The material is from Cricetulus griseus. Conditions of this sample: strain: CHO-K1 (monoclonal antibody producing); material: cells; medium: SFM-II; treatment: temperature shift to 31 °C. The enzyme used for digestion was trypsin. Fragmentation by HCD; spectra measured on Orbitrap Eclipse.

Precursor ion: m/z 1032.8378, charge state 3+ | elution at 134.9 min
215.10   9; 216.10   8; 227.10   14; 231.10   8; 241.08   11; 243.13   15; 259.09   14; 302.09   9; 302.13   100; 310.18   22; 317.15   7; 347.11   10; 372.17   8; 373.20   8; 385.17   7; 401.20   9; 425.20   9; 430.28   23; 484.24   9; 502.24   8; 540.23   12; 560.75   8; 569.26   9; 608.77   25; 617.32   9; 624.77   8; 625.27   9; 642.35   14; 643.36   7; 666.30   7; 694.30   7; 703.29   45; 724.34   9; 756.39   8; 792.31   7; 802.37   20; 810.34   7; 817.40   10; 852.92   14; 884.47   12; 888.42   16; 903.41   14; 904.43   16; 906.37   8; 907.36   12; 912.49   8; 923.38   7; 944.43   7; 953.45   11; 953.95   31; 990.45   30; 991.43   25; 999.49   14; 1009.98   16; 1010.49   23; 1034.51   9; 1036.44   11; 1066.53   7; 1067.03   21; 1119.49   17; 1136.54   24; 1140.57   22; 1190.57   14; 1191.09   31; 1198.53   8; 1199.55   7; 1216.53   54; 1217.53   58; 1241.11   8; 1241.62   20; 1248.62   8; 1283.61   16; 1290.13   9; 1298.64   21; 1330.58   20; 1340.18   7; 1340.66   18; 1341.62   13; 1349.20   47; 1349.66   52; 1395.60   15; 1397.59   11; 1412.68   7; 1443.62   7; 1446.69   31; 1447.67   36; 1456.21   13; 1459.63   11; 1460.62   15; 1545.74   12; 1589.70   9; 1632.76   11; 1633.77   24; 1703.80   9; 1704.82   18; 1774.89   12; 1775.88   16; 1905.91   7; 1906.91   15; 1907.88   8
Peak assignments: y4 430.28, y6 +PD 642.35, y7 +N 756.39, y8 +Q 884.47, y9 +D 999.49, y10 +H 1136.54, y11 +F 1283.61, y12 +Y 1446.69, y13 +V 1545.74, y14 +S 1632.76, y15 +A 1703.80, y17 +MA 1905.91, y17^2+ 953.45, y18^2+ +L 1009.98, y19^2+ +L 1066.53, y21^2+ +TF 1190.57, y22^2+ +T 1241.11, b3 +SVD 302.13, b4 +V 401.20, b5 +T 502.24, y17-H2O^2+ 944.43, b5-H2O 484.24, a4 373.20, y18^2+ iso1 1010.49, y22^2+ iso1 1241.62, y15 iso1 1704.82, y17 iso1 1906.91
Sequences that fit: {"SVDVTNTTFLLMAASVYFHDQNPDAALR": "99%"}
Modifications: none; Precursor error: -3.4 ppm; Explained intensity: 28%; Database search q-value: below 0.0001; Residues whose order the peaks leave open: S1-D3, T8-F9, M12-A13, P23-D24, A25-R28
Apparently also in the isolation window: WC(+57.02)SFLDNLTEELEENPESTVYDDYK (3+, m/z 1032.78): y2 310.18, b2 347.11, y3 425.20, y4 540.23, b5 694.30, y5 703.29, y7 903.41, y9 1119.49, y10 1216.53, y11 1330.58, y12 1459.63